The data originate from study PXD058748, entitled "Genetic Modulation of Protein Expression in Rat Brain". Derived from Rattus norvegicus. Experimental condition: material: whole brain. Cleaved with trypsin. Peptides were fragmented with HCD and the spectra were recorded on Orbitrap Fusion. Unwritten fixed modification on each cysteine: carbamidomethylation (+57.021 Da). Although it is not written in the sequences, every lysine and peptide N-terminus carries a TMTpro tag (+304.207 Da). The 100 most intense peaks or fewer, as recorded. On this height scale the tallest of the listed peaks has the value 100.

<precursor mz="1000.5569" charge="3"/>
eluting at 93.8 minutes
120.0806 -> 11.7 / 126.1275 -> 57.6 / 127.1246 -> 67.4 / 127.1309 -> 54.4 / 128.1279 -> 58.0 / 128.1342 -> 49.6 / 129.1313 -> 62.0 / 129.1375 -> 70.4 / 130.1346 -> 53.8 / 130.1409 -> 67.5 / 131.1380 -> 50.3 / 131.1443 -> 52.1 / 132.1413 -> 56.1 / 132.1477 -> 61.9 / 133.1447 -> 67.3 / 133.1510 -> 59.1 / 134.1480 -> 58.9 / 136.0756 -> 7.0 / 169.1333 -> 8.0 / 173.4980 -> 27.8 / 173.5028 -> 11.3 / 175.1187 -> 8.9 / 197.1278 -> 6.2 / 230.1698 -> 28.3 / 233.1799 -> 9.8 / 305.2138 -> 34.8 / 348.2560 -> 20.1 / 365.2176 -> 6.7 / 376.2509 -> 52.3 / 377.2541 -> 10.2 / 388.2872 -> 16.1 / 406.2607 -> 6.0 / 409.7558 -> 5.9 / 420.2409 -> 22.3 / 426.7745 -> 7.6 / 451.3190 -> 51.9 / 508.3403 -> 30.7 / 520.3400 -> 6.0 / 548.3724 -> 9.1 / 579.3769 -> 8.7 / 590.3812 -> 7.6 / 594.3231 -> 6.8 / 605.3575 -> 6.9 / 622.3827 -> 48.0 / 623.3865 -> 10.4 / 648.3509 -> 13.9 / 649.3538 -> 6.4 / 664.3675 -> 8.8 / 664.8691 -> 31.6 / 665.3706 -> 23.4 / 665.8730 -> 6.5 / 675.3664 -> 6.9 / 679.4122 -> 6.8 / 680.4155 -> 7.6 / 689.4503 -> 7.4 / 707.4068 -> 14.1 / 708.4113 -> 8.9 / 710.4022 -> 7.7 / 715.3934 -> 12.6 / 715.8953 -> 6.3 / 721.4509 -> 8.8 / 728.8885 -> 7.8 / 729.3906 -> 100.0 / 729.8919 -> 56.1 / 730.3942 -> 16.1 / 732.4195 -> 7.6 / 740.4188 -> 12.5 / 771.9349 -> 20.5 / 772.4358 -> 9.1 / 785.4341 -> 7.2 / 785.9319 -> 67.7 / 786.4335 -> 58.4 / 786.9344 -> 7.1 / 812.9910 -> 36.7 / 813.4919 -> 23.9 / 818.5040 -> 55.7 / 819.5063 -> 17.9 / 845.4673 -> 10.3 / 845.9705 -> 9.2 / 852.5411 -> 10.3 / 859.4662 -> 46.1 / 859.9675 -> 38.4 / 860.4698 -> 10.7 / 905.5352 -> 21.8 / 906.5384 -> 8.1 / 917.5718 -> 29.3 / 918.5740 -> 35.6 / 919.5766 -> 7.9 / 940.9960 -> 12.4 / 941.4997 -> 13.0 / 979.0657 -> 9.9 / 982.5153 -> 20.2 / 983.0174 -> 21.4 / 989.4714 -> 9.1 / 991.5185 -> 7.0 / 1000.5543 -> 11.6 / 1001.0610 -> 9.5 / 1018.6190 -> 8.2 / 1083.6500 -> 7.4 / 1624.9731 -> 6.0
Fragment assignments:
| m/z | ion |
|---|---|
| 451.3190 | y1 +K |
| 508.3403 | y2 +G |
| 622.3827 | y3 +N |
| 721.4509 | y4 +V |
| 818.5040 | y5 +P |
| 409.7558 | y5(2+) |
| 905.5352 | y6 +S |
| 1018.6190 | y7 +L |
| 420.2409 | b1 +D |
| 852.5411 | b2 +K |
| 426.7745 | b2(2+) |
| 664.8691 | b6(2+) |
| 729.3906 | b7(2+) +E |
| 785.9319 | b8(2+) +I |
| 859.4662 | b9(2+) +F |
| 940.9960 | b10(2+) +Y |
| 991.5185 | b11(2+) +T |
| 605.3575 | y3-NH3 |
| 982.5153 | b11-H2O(2+) |
| 1000.5543 | precursor(3+) |
| 169.1333 | PV-CO internal |
| 197.1278 | PV internal |
| 120.0806 | F immonium |
| 136.0756 | Y immonium |
| 305.2138 | intact tag |
| 126.1275 | reporter |
| 127.1246 | reporter |
| 127.1309 | reporter |
| 128.1279 | reporter |
| 128.1342 | reporter |
| 129.1313 | reporter |
| 129.1375 | reporter |
| 130.1346 | reporter |
| 130.1409 | reporter |
| 131.1380 | reporter |
| 131.1443 | reporter |
| 132.1413 | reporter |
| 132.1477 | reporter |
| 133.1447 | reporter |
| 133.1510 | reporter |
| 134.1480 | reporter |
| 623.3865 | y3 isotope |
| 665.3706 | b6(2+) isotope |
| 665.8730 | b6(2+) 2nd isotope |
| 729.8919 | b7(2+) isotope |
| 730.3942 | b7(2+) 2nd isotope |
| 786.4335 | b8(2+) isotope |
| 786.9344 | b8(2+) 2nd isotope |
| 819.5063 | y5 isotope |
| 859.9675 | b9(2+) isotope |
| 860.4698 | b9(2+) 2nd isotope |
| 906.5384 | y6 isotope |
| 941.4997 | b10(2+) isotope |
| 983.0174 | b11-H2O(2+) isotope |
ID: DKPTYDEIFYTLSPVNGK
Match probability: 99%
Next best: nothing close
Formula: C120[13C]21H218N24[15N]6O40 | Theoretical neutral mass: 2998.6473 Da | Source protein: EH domain-containing protein 1 (Ehd1, Q641Z6) | Position in protein: 444-461 | Taxon: Rattus norvegicus | Neutral mass: 2998.649 Da | Residues the ladder does not order: P3-D6